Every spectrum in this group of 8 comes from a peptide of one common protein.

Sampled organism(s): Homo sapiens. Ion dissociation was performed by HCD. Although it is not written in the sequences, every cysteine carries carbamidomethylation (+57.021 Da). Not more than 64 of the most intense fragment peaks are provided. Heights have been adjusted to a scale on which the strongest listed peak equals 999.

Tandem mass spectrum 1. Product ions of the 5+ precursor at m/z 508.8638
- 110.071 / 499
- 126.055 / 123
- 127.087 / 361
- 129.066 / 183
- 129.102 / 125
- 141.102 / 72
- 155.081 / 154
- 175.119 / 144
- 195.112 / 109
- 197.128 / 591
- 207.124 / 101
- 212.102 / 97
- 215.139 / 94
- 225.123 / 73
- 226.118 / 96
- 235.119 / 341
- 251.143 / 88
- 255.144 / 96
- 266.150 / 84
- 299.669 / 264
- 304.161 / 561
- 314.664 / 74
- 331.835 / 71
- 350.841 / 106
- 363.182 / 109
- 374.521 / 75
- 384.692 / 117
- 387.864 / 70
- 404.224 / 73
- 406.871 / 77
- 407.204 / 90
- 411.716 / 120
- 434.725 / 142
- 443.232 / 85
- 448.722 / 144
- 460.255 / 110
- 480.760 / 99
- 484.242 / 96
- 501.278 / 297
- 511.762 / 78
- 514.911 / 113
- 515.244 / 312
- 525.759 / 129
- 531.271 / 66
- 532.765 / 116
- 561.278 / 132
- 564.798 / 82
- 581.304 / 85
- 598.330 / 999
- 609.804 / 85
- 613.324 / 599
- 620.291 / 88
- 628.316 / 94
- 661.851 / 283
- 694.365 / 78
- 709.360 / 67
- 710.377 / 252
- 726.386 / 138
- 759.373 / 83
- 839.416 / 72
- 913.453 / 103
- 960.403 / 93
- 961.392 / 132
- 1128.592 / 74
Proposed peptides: {"GPGAPHEGPLHAPPPPAPHQPPAASR": "99%"}
Peak identities: y1 (175.119) | y4 (404.224) | y5 (501.278) | y5²⁺ (251.143) | y6 (598.330) | y6²⁺ (299.669) | y7 (726.386) | y11 (1128.592) | y11²⁺ (564.798) | y12²⁺ (613.324) | y13²⁺ (661.851) | y14²⁺ (710.377) | b2 (155.081) | b3 (212.102) | b10 (913.453) | b11²⁺ (525.759) | b11³⁺ (350.841) | b12²⁺ (561.278) | b12³⁺ (374.521) | b13²⁺ (609.804) | b13³⁺ (406.871) | y6-NH3 (581.304) | y7-NH3 (709.360) | a2 (127.087) | internal GA (129.066) | internal PP (195.112) | internal PH-CO (207.124) | internal QP (226.118) | internal PH (235.119) | internal APP (266.150) | internal PPPPA (460.255) | internal PAPHQ (531.271) | internal PPAPHQ (628.316) | immonium H (110.071) | b13³⁺ isotope (407.204)

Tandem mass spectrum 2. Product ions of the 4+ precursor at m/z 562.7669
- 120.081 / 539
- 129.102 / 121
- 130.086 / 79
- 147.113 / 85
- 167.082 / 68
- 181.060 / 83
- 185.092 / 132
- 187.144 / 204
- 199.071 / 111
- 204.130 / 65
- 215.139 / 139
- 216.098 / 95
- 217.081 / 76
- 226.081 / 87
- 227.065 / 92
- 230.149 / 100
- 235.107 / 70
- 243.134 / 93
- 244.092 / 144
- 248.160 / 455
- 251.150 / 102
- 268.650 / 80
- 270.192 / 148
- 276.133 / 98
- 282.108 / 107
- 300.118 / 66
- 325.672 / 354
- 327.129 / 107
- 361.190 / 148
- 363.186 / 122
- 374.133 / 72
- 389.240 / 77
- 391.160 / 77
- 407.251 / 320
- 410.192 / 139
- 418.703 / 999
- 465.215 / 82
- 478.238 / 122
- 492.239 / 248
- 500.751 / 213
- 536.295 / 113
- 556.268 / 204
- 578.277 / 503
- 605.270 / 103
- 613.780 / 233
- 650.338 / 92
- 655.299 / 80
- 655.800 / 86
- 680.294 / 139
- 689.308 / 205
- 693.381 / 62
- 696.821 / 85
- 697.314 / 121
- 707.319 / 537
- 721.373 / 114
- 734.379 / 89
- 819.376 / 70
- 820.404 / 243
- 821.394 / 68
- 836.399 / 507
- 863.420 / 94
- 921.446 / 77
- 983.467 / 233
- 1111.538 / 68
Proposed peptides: {"RLHENADFQDTTLESQDTK": "99%"}
Peak identities: y1 (147.113) | y2 (248.160) | y3 (363.186) | y5 (578.277) | y6 (707.319) | y7 (820.404) | y8 (921.446) | b2 (270.192) | b3 (407.251) | b3²⁺ (204.130) | b4 (536.295) | b4²⁺ (268.650) | b5 (650.338) | b5²⁺ (325.672) | b6 (721.373) | b6²⁺ (361.190) | b7 (836.399) | b7²⁺ (418.703) | b8 (983.467) | b8²⁺ (492.239) | b9²⁺ (556.268) | b10²⁺ (613.780) | y1-H2O (129.102) | y1-NH3 (130.086) | y2-H2O (230.149) | y6-H2O (689.308) | b3-H2O (389.240) | b7-NH3 (819.376) | b7-NH3²⁺ (410.192) | b10-NH3²⁺ (605.270) | b11-H2O²⁺ (655.299) | a6 (693.381) | internal TL-CO (187.144) | internal DT-H2O (199.071) | internal TL (215.139) | internal SQ (216.098) | internal DT (217.081) | internal EN-H2O (226.081) | internal LE (243.134) | internal EN (244.092) | internal LH (251.150) | internal FQ (276.133) | internal DFQ (391.160) | immonium F (120.081) | b11-H2O²⁺ isotope (655.800)

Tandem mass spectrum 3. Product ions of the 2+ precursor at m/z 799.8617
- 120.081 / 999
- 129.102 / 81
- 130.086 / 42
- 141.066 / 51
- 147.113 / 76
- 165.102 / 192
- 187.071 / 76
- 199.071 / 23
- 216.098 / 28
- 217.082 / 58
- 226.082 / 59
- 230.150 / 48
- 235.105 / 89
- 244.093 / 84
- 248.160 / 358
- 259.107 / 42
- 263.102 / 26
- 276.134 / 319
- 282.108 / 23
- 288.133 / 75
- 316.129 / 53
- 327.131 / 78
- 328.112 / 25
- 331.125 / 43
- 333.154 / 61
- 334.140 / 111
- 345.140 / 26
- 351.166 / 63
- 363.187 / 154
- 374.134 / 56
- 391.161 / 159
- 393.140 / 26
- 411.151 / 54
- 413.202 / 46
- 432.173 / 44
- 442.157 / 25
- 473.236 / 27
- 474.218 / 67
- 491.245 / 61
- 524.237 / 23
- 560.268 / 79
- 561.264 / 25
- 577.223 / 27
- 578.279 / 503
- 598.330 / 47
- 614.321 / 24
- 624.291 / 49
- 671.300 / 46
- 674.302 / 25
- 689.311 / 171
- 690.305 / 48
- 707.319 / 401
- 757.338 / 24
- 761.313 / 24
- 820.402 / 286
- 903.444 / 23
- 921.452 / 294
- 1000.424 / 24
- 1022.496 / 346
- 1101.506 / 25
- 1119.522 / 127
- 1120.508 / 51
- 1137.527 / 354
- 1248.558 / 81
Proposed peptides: {"ADFQDTTLESQDTK": "99%"}
Peak identities: y1 (147.113) | y2 (248.160) | y3 (363.187) | y4 (491.245) | y5 (578.279) | y6 (707.319) | y7 (820.402) | y8 (921.452) | y9 (1022.496) | y10 (1137.527) | b2 (187.071) | b3 (334.140) | b5 (577.223) | y1-H2O (129.102) | y1-NH3 (130.086) | y2-H2O (230.150) | y4-H2O (473.236) | y4-NH3 (474.218) | y5-H2O (560.268) | y6-H2O (689.311) | y8-H2O (903.444) | y10-H2O (1119.522) | y10-NH3 (1120.508) | y11-NH3 (1248.558) | y11-H2O²⁺ (624.291) | b3-H2O (316.129) | b7-H2O (761.313) | internal DT-H2O (199.071) | internal SQ (216.098) | internal DT (217.082) | internal DF-CO (235.105) | internal QD (244.093) | internal DF (263.102) | internal FQ (276.134) | internal QDT-H2O (327.131) | internal SQD (331.125) | internal QDT (345.140) | internal DFQ (391.161) | internal SQDT (432.173) | immonium F (120.081)

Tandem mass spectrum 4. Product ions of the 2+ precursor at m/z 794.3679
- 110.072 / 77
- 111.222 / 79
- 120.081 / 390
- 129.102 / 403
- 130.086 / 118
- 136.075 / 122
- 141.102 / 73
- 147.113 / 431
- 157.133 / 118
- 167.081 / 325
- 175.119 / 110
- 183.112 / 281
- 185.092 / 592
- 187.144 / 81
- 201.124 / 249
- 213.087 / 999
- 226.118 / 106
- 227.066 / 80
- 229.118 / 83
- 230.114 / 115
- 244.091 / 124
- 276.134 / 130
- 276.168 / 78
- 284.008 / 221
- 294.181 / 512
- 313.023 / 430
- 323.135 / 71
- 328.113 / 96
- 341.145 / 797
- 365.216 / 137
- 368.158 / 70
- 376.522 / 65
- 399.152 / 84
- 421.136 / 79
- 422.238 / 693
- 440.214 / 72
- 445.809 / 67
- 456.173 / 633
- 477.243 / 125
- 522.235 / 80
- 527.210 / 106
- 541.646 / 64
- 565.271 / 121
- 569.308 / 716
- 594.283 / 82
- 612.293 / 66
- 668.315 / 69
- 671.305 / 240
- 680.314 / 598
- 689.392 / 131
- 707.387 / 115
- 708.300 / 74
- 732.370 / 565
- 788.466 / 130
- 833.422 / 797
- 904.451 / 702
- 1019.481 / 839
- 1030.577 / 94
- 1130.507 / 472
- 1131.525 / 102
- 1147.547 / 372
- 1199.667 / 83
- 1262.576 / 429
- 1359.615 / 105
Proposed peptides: {"LDPDQDATYFGAFK": "99%"}
Peak identities: y1 (147.113) | y2 (294.181) | y3 (365.216) | y4 (422.238) | y5 (569.308) | y6 (732.370) | y7 (833.422) | y8 (904.451) | y9 (1019.481) | y10 (1147.547) | y11 (1262.576) | y12 (1359.615) | y12²⁺ (680.314) | b2 (229.118) | y1-H2O (129.102) | y1-NH3 (130.086) | y2-H2O (276.168) | y10-NH3 (1130.507) | y10-H2O²⁺ (565.271) | y12-H2O²⁺ (671.305) | a2 (201.124) | internal DP-CO (185.092) | internal DP (213.087) | internal DQ (244.091) | internal FGA (276.134) | internal DPD (328.113) | internal PDQ (341.145) | internal YFG (368.158) | internal DPDQ (456.173) | internal PDQDA (527.210) | immonium F (120.081) | immonium Y (136.075)

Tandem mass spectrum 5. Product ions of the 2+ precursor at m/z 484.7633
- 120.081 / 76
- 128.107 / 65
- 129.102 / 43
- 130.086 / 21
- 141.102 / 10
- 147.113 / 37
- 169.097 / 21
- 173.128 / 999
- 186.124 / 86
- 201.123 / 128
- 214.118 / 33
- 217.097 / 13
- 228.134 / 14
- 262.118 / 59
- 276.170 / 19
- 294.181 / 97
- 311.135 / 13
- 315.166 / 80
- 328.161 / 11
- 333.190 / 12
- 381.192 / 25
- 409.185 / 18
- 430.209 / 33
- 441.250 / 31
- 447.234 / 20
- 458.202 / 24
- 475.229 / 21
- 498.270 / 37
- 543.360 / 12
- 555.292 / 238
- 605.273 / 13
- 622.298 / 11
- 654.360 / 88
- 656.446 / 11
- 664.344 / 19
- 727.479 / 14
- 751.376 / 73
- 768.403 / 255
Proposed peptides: {"SINVGGFFK": "99%"}
Peak identities: y1 (147.113) | y2 (294.181) | y3 (441.250) | y4 (498.270) | y5 (555.292) | y6 (654.360) | y7 (768.403) | b2 (201.123) | b3 (315.166) | y1-H2O (129.102) | y1-NH3 (130.086) | y2-H2O (276.170) | y7-NH3 (751.376) | a2 (173.128) | internal NV-CO (186.124) | internal NV (214.118) | internal IN (228.134) | internal GGF (262.118) | internal NVGG (328.161) | internal GGFF (409.185) | immonium F (120.081)

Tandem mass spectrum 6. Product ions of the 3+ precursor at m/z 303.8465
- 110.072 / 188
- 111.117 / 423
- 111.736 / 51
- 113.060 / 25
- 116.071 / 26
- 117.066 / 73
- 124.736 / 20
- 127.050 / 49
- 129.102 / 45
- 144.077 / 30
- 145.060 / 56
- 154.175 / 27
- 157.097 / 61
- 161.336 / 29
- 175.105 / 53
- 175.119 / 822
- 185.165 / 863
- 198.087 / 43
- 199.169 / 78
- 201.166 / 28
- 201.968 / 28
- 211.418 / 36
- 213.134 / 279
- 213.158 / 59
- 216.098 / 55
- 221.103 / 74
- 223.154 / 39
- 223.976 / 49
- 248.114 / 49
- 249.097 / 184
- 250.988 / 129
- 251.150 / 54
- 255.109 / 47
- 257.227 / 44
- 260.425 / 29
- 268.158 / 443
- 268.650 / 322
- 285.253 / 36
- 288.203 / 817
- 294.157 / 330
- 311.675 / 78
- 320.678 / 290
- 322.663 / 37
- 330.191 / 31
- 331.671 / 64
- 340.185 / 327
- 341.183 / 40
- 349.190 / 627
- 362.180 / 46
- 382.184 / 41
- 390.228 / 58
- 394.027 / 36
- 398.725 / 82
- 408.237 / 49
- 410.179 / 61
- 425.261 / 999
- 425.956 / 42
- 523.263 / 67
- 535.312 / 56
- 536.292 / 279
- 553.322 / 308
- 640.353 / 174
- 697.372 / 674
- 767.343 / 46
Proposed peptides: {"IVGSQHIR": "99%"}
Peak identities: y1 (175.119) | y2 (288.203) | y3 (425.261) | y3²⁺ (213.134) | y4 (553.322) | y5 (640.353) | y5²⁺ (320.678) | y6 (697.372) | y6²⁺ (349.190) | y7²⁺ (398.725) | b2 (213.158) | y3-NH3 (408.237) | y4-H2O (535.312) | y4-NH3 (536.292) | y4-NH3²⁺ (268.650) | y6-H2O²⁺ (340.185) | a2 (185.165) | internal GS-CO (117.066) | internal GS-H2O (127.050) | internal VG-CO (129.102) | internal GS (145.060) | internal VG (157.097) | internal SQ-H2O (198.087) | internal SQ (216.098) | internal HI-CO (223.154) | internal HI (251.150) | internal GSQH (410.179) | immonium H (110.072)

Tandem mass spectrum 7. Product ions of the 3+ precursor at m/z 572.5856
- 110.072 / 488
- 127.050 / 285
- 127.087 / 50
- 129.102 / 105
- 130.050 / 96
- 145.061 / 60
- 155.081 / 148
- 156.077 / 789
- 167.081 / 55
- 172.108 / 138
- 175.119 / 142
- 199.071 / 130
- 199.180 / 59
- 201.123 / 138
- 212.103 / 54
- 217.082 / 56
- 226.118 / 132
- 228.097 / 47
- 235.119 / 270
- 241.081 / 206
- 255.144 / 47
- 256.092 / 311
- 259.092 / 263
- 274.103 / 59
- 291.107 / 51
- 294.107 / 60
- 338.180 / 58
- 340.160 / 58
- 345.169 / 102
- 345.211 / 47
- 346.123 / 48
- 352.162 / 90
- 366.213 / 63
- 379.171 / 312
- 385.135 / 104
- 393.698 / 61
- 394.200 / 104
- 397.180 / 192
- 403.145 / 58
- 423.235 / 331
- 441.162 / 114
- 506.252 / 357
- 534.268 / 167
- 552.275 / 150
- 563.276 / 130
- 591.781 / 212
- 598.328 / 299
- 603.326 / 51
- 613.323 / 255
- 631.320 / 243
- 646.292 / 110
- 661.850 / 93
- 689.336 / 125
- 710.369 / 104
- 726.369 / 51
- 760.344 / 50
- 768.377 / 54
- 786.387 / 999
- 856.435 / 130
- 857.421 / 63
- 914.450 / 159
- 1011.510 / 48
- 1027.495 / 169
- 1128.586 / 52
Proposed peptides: {"GSEEMGGGPGAPHEGPLH": "99%"}
Peak identities: y1 (156.077) | y3 (366.213) | y4 (423.235) | y5 (552.275) | y6 (689.336) | y6²⁺ (345.169) | y7 (786.387) | y7²⁺ (393.698) | y8 (857.421) | y9 (914.450) | y10²⁺ (506.252) | y12²⁺ (563.276) | y13²⁺ (591.781) | b2 (145.061) | b3 (274.103) | b4 (403.145) | y5-H2O (534.268) | y7-H2O (768.377) | b2-H2O (127.050) | b3-H2O (256.092) | b4-H2O (385.135) | internal GP-CO (127.087) | internal GP (155.081) | internal SE-H2O (199.071) | internal GGP (212.103) | internal SE (217.082) | internal PGA (226.118) | internal PH (235.119) | internal EE-H2O (241.081) | internal EE (259.092) | internal SEE (346.123) | internal PHEGPL (631.320) | immonium H (110.072)

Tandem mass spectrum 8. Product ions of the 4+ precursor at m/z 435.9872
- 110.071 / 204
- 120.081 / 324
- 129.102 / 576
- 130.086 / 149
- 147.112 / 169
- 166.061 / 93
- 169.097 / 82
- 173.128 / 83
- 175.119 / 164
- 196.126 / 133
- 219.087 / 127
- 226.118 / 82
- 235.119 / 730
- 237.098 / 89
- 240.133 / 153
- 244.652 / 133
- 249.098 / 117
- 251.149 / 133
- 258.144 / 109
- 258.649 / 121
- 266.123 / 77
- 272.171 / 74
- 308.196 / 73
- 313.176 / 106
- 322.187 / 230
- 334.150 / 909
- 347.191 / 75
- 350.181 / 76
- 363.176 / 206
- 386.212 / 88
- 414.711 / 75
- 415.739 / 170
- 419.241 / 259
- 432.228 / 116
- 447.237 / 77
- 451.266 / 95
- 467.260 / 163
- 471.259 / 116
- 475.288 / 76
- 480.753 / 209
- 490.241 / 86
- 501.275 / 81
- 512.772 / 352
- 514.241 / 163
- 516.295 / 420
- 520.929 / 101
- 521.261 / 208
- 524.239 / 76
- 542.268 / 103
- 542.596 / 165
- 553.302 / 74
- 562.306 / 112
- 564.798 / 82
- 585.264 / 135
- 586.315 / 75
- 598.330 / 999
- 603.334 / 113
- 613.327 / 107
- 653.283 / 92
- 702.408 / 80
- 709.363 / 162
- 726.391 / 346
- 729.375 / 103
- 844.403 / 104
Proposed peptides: {"LHAPPPPAPHQPPAASR": "99%"}
Peak identities: y1 (175.119) | y5 (501.275) | y6 (598.330) | y7 (726.391) | y8²⁺ (432.228) | y9²⁺ (480.753) | y11²⁺ (564.798) | y12²⁺ (613.327) | b2 (251.149) | b3 (322.187) | b4 (419.241) | b5 (516.295) | b5²⁺ (258.649) | y4-H2O (386.212) | y7-NH3 (709.363) | internal PAA (240.133) | internal PHQ (363.176) | immonium H (110.071)

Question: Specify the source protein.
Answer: Tumor necrosis factor ligand superfamily member 11 (TNFSF11, O14788).

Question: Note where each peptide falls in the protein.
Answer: GSEEMGGGPGAPHEGPLH (14-31), GPGAPHEGPLHAPPPPAPHQPPAASR (21-46), LHAPPPPAPHQPPAASR (30-46), RLHENADFQDTTLESQDTK (92-110), ADFQDTTLESQDTK (97-110), IVGSQHIR (134-141), SINVGGFFK (274-282), LDPDQDATYFGAFK (299-312).

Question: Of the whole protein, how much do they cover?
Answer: 26% (83 of 317 residues).